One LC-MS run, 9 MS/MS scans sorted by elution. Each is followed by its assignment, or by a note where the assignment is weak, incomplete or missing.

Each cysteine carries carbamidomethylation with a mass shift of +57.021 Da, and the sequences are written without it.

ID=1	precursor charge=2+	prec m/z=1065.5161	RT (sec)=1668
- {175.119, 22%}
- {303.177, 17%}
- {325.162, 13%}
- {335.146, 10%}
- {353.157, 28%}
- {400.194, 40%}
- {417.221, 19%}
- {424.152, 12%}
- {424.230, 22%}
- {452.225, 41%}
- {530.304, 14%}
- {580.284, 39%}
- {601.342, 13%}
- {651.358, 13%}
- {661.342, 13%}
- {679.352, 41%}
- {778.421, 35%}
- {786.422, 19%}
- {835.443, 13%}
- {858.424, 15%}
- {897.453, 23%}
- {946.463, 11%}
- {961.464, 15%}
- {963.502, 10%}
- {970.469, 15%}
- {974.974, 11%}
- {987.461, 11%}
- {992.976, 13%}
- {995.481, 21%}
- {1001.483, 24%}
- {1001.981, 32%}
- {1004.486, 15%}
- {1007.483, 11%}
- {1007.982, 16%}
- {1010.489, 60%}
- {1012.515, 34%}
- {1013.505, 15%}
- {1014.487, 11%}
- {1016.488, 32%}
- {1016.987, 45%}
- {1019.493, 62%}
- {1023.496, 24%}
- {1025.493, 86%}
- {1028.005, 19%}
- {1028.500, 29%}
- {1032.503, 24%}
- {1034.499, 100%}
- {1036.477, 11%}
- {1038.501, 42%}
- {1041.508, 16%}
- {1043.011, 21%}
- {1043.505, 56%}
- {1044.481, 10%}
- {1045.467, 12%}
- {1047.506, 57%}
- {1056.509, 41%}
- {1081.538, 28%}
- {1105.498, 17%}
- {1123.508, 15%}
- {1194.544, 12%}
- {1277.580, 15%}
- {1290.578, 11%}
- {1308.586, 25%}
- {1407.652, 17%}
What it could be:
* AGSHVQVVGTASPEGGAALNQR with an aluminium ion in place of three protons (+23.958 Da); the site is not settled	90%
Interpreted peaks:
ion	m/z
b5	452.23
b7	679.35
precursor-H2O++	1056.51
y3-NH3	400.19
b6	580.28
b8	778.42
y20++ isotope	1001.98
b4	353.16
y20++	1001.48
a5	424.23
y1	175.12
y8	786.42
y3	417.22
y2	303.18
y11-H2O	1105.50
y13-H2O	1277.58
y11	1123.51
y4	530.30
a4	325.16
a7	651.36
b9	835.44
b7-H2O	661.34
y5	601.34
y20-NH3++	992.98
y12	1194.54
y10	1036.48
b4-H2O	335.15

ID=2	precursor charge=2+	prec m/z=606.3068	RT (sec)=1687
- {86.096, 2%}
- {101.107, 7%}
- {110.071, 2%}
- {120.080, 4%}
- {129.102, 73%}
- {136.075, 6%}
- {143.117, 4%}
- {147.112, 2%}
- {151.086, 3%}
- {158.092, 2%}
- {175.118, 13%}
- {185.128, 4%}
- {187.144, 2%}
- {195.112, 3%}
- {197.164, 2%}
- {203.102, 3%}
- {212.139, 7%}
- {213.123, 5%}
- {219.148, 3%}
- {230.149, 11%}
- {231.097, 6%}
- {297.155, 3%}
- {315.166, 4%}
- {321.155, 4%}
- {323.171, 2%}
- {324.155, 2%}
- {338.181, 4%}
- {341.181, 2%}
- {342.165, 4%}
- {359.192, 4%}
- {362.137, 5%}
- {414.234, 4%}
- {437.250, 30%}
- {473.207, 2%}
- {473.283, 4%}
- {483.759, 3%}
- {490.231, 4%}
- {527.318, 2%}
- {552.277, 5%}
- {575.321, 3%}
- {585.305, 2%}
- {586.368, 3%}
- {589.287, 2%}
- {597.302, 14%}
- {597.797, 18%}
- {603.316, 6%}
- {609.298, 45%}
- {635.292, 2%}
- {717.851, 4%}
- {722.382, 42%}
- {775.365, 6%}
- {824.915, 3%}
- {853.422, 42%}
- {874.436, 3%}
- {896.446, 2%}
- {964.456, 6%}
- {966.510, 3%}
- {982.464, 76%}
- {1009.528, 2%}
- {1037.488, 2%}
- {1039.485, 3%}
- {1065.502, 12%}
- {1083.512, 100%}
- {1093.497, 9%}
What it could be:
* KTEMLGDVYR	75%
* anything else	25%
Interpreted peaks:
ion	m/z
y9	1083.51
y8	982.46
y5	609.30
y6	722.38
y7	853.42
y3	437.25
precursor-NH3++	597.80
precursor-H2O++	597.30
y1	175.12
y9-H2O	1065.50
b2	230.15
b2-H2O	212.14
a1	101.11
b7	775.37
int TE	231.10
b5	603.32
imm. Y	136.08
y8-H2O	964.46
b2-NH3	213.12
int TEM	362.14
y4	552.28
b4	490.23
y2-NH3	321.16
b3	359.19
y2	338.18
b3-NH3	342.17
b8	874.44
int TE-CO	203.10
a5	575.32
b5-H2O	585.31
b4-NH3	473.21
y1-NH3	158.09
imm. L/I	86.10
b9	1037.49
b3-H2O	341.18

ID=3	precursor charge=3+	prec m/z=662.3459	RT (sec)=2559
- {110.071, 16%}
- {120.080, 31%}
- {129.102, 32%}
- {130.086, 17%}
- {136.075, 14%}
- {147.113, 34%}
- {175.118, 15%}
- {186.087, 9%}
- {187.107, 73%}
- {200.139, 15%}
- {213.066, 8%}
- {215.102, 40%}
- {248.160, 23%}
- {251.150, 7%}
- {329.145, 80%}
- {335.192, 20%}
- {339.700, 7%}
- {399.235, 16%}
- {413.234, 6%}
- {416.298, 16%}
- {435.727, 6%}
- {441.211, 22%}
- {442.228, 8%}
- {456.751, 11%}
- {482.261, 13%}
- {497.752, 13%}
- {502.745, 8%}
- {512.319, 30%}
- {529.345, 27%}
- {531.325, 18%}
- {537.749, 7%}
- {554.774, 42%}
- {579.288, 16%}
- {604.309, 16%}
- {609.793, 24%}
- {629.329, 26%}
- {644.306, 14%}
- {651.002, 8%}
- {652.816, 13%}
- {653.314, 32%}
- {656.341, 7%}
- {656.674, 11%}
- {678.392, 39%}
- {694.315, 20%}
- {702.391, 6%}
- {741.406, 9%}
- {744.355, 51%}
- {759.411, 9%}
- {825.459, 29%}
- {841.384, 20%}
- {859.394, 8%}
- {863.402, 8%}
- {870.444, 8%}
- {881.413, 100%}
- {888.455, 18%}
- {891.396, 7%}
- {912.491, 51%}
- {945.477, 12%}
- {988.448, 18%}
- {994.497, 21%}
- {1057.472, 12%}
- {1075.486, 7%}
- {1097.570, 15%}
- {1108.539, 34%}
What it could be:
* RIELW(+3.99)GEGQSFFDIKR	90%
Theoretical neutral mass: 1984.0167 Da
Cleavages seen: 12 of 15
Interpreted peaks:
ion	m/z
y7	912.49
y5	678.39
imm. F	120.08
b4	512.32
y6	825.46
y4	531.33
b7	888.46
b3	399.24
y3	416.30
y3-NH3++	200.14
y9	1097.57
y1	175.12
b8	945.48
precursor-NH3+++	656.67
y7++	456.75
b6	759.41
b6-H2O	741.41
b7-H2O	870.44
precursor-H2O+++	656.34
y5++	339.70
y6++	413.23
b7-H2O++	435.73
b5	702.39

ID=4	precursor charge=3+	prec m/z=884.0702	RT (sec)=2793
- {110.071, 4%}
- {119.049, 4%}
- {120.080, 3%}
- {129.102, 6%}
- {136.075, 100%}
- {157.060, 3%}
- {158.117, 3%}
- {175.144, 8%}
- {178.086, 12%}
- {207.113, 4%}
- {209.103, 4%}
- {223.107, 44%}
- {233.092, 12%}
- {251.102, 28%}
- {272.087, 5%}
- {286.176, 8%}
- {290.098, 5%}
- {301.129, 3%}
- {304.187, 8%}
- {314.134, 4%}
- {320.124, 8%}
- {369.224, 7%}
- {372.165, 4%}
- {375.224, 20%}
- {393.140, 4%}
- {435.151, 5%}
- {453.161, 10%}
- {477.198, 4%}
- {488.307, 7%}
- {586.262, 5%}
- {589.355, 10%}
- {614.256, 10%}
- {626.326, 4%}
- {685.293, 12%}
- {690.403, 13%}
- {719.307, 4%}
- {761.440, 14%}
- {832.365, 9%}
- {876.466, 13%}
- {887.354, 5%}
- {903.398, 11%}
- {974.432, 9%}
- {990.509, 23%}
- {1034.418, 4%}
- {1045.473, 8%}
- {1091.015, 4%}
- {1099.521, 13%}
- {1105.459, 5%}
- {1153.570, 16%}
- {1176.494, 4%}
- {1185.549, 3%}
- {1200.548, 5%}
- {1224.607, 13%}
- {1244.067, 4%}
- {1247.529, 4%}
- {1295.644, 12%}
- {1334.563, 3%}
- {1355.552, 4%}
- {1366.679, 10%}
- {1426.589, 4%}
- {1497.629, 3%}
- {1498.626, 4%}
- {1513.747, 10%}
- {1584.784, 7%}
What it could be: not identified

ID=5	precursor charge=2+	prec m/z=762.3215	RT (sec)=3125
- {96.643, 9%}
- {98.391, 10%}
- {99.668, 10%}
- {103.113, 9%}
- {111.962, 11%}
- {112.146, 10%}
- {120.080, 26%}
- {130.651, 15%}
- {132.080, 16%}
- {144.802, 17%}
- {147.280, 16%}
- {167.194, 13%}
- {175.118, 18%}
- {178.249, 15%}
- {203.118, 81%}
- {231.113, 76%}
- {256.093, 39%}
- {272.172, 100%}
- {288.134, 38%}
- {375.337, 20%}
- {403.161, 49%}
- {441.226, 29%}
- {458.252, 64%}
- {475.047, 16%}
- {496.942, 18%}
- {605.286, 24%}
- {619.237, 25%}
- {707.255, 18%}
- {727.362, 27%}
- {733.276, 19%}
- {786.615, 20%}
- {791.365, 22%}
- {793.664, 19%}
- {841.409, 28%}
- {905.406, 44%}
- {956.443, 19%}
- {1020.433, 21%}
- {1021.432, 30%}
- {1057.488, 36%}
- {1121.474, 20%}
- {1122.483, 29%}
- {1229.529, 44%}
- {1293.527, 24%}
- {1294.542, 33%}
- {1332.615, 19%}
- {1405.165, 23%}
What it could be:
* (+26.02)-FGGDTDNWM(+15.99)WPR	85%
* anything else	15%
Theoretical neutral mass: 1522.6299 Da
Cleavages seen: 10 of 11
Interpreted peaks:
ion	m/z
y2	272.17
a2	203.12
b2	231.11
y3	458.25
b4	403.16
y10-CH4SO	1229.53
y6	905.41
b3	288.13
y8-CH4SO	1057.49
y10 isotope	1294.54
y3-NH3	441.23
y6-CH4SO	841.41
y5-CH4SO	727.36
imm. F	120.08
b6	619.24
y10	1293.53
y4	605.29
y5	791.37
y7	1020.43
y8	1121.47
b7	733.28
y1	175.12

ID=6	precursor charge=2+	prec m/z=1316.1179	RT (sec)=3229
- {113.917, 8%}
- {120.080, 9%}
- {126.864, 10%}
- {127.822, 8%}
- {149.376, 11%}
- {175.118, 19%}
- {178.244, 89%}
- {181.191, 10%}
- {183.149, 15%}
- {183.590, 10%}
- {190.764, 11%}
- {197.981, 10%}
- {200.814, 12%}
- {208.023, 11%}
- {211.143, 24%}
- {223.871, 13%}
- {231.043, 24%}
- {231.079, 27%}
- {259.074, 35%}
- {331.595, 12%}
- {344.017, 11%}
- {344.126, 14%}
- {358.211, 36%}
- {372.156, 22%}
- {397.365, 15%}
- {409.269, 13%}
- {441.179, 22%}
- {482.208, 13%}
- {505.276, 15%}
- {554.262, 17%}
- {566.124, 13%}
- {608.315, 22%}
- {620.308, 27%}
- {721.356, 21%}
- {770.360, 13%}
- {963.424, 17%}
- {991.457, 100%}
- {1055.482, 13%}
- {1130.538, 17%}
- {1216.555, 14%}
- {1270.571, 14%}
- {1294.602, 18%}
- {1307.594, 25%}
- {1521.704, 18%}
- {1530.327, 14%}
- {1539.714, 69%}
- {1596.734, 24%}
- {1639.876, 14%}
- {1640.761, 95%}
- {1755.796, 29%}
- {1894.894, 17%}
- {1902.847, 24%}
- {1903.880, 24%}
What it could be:
* M(+15.99)E(-18.01)IPLFFDTPTANTGFNEYAAQR	90%
Theoretical neutral mass: 2630.2111 Da
Cleavages seen: 11 of 22
Interpreted peaks:
ion	m/z
b8	991.46
y15	1640.76
y14	1539.71
int PLF	358.21
b2	259.07
y16	1755.80
a2	231.08
int PLFFD	620.31
precursor-NH3++	1307.59
y17	1902.85
int IP	211.14
y5	608.32
b3	372.16
int PLFFDT	721.36
y1	175.12
y14-H2O	1521.70
y20++	1130.54
b17	1894.89
int PLFF	505.28
int IP-CO	183.15
y11	1270.57
y14++	770.36
y9	1055.48
imm. F	120.08

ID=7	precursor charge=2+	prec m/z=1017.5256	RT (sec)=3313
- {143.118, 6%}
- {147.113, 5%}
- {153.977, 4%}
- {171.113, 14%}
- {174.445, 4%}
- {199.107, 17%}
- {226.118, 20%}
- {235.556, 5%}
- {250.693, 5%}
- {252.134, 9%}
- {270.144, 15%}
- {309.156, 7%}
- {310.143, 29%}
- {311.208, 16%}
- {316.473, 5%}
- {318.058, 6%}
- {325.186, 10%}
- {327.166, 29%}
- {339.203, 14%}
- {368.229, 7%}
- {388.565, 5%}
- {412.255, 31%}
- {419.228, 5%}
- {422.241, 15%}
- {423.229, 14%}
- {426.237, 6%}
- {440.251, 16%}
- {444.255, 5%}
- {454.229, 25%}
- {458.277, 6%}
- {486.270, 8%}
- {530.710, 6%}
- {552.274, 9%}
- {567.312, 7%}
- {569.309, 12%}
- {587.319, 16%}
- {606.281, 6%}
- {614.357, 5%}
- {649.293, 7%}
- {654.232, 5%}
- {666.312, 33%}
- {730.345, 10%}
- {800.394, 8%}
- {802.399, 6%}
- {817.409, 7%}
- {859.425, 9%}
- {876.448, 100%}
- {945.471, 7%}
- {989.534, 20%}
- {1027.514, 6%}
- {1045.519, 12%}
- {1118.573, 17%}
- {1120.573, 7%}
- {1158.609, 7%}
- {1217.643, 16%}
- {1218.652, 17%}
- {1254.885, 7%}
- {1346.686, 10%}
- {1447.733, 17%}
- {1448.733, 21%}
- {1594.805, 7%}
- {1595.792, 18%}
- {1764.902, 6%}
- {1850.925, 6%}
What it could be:
* TPAGLFTEVELPINEIM(+31.99)K	90%
Theoretical neutral mass: 2033.0391 Da
Cleavages seen: 15 of 17
Interpreted peaks:
ion	m/z
y7	876.45
y5	666.31
a5	412.26
b4	327.17
y2	310.14
int PINE	454.23
y12 isotope	1448.73
int PAG	226.12
y8	989.53
y9	1118.57
y12	1447.73
b2	199.11
y10 isotope	1218.65
y10	1217.64
b5	440.25
b6	587.32
b5-H2O	422.24
b3	270.14
int PAGL	339.20
a2	171.11
y3	423.23
b6-H2O	569.31
b10	1045.52
y11	1346.69
int PINEIM(+31.99)	730.35
int PIN	325.19
y7-NH3	859.43
y4	552.27
b3-H2O	252.13
int PAGLF	486.27
y13	1594.81
b11	1158.61
b4-H2O	309.16
b8	817.41
int PINEI	567.31
b10-H2O	1027.51
y15	1764.90
int GLFT	419.23
y1	147.11

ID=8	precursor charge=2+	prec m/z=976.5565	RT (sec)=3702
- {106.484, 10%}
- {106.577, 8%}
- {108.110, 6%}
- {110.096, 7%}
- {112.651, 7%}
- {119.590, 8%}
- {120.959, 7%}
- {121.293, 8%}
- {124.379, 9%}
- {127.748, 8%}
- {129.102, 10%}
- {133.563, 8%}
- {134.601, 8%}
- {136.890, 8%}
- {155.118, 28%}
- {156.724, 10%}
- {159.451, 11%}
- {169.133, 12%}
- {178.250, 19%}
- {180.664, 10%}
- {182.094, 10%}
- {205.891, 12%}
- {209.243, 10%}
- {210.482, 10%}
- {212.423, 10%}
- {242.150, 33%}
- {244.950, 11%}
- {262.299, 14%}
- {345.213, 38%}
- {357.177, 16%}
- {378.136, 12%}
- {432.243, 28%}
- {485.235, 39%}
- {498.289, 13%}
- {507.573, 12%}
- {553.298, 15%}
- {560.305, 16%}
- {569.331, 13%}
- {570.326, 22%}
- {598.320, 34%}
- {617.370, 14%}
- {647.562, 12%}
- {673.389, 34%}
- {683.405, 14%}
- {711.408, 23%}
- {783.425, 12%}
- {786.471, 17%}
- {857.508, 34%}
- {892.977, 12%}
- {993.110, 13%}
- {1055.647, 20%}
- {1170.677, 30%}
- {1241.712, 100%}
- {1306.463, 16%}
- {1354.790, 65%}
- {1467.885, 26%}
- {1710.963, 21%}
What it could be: unassigned

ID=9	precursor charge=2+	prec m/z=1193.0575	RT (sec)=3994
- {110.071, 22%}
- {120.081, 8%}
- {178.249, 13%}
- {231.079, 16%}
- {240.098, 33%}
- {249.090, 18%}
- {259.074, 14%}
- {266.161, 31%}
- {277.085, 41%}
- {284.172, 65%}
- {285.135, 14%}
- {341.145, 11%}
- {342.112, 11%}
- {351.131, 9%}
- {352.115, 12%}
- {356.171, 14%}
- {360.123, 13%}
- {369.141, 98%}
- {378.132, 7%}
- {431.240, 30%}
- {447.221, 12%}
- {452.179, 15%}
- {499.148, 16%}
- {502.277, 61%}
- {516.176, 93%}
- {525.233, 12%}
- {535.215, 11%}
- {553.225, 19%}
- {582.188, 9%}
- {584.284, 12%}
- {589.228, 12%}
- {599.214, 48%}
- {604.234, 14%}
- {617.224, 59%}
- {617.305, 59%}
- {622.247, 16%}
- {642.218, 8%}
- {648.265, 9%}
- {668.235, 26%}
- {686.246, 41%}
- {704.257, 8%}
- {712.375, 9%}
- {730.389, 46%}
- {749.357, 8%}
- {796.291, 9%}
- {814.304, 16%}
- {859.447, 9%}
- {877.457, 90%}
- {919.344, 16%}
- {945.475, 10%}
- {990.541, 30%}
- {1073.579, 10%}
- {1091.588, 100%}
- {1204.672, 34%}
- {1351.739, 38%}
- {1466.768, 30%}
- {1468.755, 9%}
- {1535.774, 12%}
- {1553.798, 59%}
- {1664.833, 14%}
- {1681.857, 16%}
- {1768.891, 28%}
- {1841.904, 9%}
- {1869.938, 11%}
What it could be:
* (-18.01)-EQEM(+15.99)TSQSDFITLFIDAFHK	75%
* anything else	25%
Interpreted peaks:
ion	m/z
y9	1091.59
b3	369.14
b4	516.18
y7	877.46
y2	284.17
y4	502.28
b5	617.22
y13	1553.80
y5	617.31
b5-H2O	599.21
y6	730.39
b6-H2O	686.25
int EM(+15.99)	277.09
y11	1351.74
y10	1204.67
b2	240.10
y2-H2O	266.16
y8	990.54
y12	1466.77
y3	431.24
y15	1768.89
imm. H	110.07
b5-CH4SO	553.23
int M(+15.99)T	249.09
b4-NH3	499.15
y14	1681.86
b7-H2O	814.30
int M(+15.99)T-H2O	231.08
b8	919.34
b4-CH4SO	452.18
int EM(+15.99)-H2O	259.07
int FH	285.14
y14-NH3	1664.83
int AFH	356.17
int EM(+15.99)T-H2O	360.12
int FIDA	447.22
a5	589.23
b3-NH3	352.12
y16	1869.94
a3	341.15
y9-H2O	1073.58
b3-H2O	351.13
y6-H2O	712.38
y7-H2O	859.45
b6	704.26
imm. F	120.08
int EM(+15.99)T	378.13

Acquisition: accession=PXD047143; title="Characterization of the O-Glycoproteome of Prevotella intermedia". Sample: Prevotella intermedia ATCC 25611 = DSM 20706. Conditions of this sample: strain: ATCC 25611. The protein sample was treated with trypsin for digestion. MS/MS acquired on Orbitrap Fusion Lumos.